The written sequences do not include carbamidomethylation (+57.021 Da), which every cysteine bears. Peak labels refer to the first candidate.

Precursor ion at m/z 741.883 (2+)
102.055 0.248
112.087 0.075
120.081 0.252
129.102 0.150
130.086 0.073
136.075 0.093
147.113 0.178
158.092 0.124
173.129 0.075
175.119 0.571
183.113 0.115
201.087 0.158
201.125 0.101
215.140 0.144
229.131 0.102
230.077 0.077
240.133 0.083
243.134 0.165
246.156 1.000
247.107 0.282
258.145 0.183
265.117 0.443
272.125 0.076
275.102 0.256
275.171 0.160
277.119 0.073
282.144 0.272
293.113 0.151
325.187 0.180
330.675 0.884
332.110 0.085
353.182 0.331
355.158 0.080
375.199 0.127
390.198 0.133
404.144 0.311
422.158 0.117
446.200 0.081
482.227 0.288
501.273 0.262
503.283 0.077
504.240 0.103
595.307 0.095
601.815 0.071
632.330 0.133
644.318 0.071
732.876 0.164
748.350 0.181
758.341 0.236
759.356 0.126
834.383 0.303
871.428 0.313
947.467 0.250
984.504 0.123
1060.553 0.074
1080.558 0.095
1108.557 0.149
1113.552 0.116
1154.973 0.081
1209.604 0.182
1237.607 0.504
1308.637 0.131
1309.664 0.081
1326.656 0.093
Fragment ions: 102.055 = E immonium; 112.087 = R-17 immonium; 158.092 = y1-17; 175.119 = y1; 183.113 = a2; 201.087 = internal AE; 215.140 = internal EL-28; 229.131 = y2-17; 243.134 = internal EL; 246.156 = y2; 265.117 = b3-17; 272.125 = internal AAE; 282.144 = b3; 325.187 = a4; 353.182 = b4; 375.199 = y3; 482.227 = b5; 501.273 = y8^2; 504.240 = y4; 595.307 = b6; 732.876 = prec-18^2; 758.341 = y6-17; 871.428 = y7-17; 984.504 = y8-17; 1108.557 = b10; 1113.552 = y9-17; 1209.604 = a11; 1237.607 = b11; 1308.637 = b12
Call: [-17.0265]-QVAAELLDREEAR
ID confidence: secure
Calculated mass: 1481.7474 Da; Residues whose order the peaks leave open: Q1-A3, L7-R9

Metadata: Species: Homo sapiens. Experimental condition: strain: VCaP; material: prostate cancer cell line. Protein cleavage by trypsin. Fragment spectra were generated by HCD and measured on Q Exactive Plus.